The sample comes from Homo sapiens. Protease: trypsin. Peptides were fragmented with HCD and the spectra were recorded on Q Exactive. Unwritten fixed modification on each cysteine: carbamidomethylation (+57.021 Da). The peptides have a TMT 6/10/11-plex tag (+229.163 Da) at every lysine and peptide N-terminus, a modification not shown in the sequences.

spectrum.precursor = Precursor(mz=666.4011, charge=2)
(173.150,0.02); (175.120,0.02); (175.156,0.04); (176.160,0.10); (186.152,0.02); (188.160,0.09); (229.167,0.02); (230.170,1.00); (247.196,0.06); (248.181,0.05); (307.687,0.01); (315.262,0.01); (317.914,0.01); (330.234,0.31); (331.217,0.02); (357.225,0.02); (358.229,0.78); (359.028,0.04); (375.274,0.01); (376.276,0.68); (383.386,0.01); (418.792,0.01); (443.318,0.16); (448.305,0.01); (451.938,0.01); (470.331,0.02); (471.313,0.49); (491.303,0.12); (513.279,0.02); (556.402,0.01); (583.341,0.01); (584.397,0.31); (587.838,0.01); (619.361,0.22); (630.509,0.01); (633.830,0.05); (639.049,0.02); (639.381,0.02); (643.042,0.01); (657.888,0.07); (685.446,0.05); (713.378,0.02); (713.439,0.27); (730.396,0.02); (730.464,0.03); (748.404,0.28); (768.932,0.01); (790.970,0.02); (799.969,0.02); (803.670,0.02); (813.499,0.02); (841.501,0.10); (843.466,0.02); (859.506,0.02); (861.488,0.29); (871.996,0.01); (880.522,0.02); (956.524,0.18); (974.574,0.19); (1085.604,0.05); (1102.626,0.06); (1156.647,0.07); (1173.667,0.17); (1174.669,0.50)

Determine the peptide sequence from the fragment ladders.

Precursor (2+) at m/z 666.4011: neutral mass 1330.788 Da.

The y ions, taken from the C-terminus, build up from water plus a proton (19.018):
y1 376.276: +357.258 = K(+229.16)
y2 491.303: +115.027 = D
y3 619.361: +128.058 = Q
y4 748.404: +129.043 = E
y5 861.488: +113.084 = L/I
y6 974.574: +113.086 = L/I
Last y ion to MH+: 357.22 = Q with the terminal +229.16

b-ion ladder, read starting at the N-terminus, from a single proton (1.007):
b1 358.229: +357.222 = Q with the terminal +229.16
b2 471.313: +113.084 = L/I
b3 584.397: +113.084 = L/I
b4 713.439: +129.042 = E
b5 841.501: +128.062 = Q
b6 956.524: +115.023 = D
Beyond the last b ion, up to the whole peptide (MH+, less water): 357.26 = K(+229.16)

The matching peptide is QIIEQDK; 1330.786 Da is its calculated mass. Caveat: nothing in these steps tells L from I.

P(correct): 99%
Marked peaks:
m/z 376.276: y1
m/z 491.303: y2
m/z 619.361: y3
m/z 748.404: y4
m/z 861.488: y5
m/z 974.574: y6
m/z 358.229: b1
m/z 471.313: b2
m/z 584.397: b3
m/z 713.439: b4
m/z 841.501: b5
m/z 956.524: b6
m/z 730.396: y4-H2O
m/z 330.234: a1
m/z 443.318: a2
m/z 556.402: a3
m/z 685.446: a4
m/z 813.499: a5
m/z 657.888: p-NH3²⁺
m/z 230.170: cleaved tag